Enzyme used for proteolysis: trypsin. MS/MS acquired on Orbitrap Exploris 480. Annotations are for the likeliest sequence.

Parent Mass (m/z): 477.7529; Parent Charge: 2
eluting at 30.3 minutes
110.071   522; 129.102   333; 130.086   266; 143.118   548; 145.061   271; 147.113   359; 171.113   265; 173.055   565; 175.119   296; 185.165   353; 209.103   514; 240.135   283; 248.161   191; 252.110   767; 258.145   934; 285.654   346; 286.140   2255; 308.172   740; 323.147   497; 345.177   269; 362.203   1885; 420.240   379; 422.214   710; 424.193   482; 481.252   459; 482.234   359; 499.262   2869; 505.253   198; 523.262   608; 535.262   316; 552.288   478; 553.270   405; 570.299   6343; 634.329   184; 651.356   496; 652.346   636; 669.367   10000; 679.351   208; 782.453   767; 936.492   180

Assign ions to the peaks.
147.113 -> y1 +K | 248.161 -> y2 +T | 362.203 -> y3 +N | 499.262 -> y4 +H | 570.299 -> y5 +A | 285.654 -> y5++ | 669.367 -> y6 +V | 782.453 -> y7 +I | 420.240 -> y8++ +G | 173.055 -> b2 +DG | 286.140 -> b3 +I | 129.102 -> y1-H2O | 130.086 -> y1-NH3 | 345.177 -> y3-NH3 | 481.252 -> y4-H2O | 482.234 -> y4-NH3 | 552.288 -> y5-H2O | 553.270 -> y5-NH3 | 651.356 -> y6-H2O | 652.346 -> y6-NH3 | 145.061 -> a2 | 258.145 -> a3 | 143.118 -> internal-GI-CO | 171.113 -> internal-GI | 209.103 -> internal-AH | 252.110 -> internal-HN | 308.172 -> internal-VAH | 323.147 -> internal-AHN | 422.214 -> internal-VAHN | 424.193 -> internal-AHNT | 110.071 -> H immonium

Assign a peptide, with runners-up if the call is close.
DGIVAHNTK
Estimated confidence: confident

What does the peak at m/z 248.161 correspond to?
It is y2 at m/z 248.161: the last 2 residues (TK), charge 1+.

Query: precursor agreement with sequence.
Against the calculated m/z of 477.7538, the error is -1.9 ppm.